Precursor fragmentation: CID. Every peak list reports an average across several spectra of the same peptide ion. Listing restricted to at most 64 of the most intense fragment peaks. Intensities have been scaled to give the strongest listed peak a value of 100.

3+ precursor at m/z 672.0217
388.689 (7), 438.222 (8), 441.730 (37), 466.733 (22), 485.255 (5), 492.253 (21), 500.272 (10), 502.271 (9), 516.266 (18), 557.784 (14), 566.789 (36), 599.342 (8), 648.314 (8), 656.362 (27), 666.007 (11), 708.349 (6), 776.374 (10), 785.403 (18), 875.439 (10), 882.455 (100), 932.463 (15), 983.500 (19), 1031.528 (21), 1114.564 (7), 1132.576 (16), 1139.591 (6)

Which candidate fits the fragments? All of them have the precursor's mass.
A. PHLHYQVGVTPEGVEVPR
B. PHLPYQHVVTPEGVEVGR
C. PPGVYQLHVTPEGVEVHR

A, namely PHLHYQVGVTPEGVEVPR. Matched b and y ions by option: 22 for A, 1 for B and 0 for C.

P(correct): 99%
Fragment matches:
882.455 → y8
441.730 → y8 2+
566.789 → b10 2+
656.362 → y6
466.733 → b8 2+
1031.528 → b9
492.253 → y9 2+
983.500 → y9
785.403 → y7
516.266 → b9 2+
1132.576 → b10
932.463 → b8
557.784 → b10-H2O 2+
666.007 → parent-H2O 3+
500.272 → y4
875.439 → b7
776.374 → b6
599.342 → y5
438.222 → b7 2+
648.314 → b5
388.689 → b6 2+
1114.564 → b10-H2O
708.349 → b13 2+
1139.591 → y11
485.255 → b4